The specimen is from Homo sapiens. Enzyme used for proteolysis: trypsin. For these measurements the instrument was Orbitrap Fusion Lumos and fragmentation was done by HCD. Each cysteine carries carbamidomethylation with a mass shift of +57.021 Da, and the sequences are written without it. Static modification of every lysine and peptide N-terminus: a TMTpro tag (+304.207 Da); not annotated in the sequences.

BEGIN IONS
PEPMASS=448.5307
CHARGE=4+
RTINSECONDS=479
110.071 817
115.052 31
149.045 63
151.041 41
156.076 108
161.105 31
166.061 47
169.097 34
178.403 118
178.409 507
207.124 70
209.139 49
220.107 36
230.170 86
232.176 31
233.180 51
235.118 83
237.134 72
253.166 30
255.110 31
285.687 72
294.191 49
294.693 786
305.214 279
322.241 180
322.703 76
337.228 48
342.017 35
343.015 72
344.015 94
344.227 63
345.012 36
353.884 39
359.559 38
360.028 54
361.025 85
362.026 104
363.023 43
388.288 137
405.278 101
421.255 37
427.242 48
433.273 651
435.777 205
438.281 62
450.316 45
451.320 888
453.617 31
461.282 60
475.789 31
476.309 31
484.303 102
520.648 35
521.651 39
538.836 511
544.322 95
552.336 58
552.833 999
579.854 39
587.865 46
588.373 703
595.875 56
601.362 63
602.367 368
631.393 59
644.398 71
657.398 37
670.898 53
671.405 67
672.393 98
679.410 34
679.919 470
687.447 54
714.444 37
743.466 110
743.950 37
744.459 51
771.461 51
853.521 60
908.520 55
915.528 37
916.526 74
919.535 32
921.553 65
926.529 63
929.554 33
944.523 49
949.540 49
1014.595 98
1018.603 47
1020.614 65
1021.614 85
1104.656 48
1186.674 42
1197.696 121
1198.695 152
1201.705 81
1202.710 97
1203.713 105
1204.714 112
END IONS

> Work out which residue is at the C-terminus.
It is lysine (K).

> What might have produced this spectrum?
QPALRPHVHK, 99%

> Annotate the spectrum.
imm(H) at 110.07 | PA internal at 169.10 | PH-28 internal at 207.12 | HV-28 internal at 209.14 | PH internal at 235.12 | HV internal at 237.13 | y2^2+ at 294.69 | intact tag at 305.21 | y3^2+ at 344.23 | a1 at 405.28 | b1 at 433.27 | b5^2+ at 435.78 | PALR internal at 438.28 | y1 at 451.32 | y9^3+ at 453.62 | y5^2+ at 461.28 | b6-17^2+ at 475.79 | b6^2+ at 484.30 | b7-17^2+ at 544.32 | b7^2+ at 552.83 | y2 at 588.37 | y7^2+ at 595.88 | b3 at 601.36 | b8^2+ at 602.37 | y8^2+ at 631.39 | b9^2+ at 670.90 | y9-17^2+ at 671.41 | PALRPH internal at 672.39 | y9^2+ at 679.92 | y3 at 687.45 | b4 at 714.44 | b5-17 at 853.52 | y5 at 921.55 | b7 at 1104.66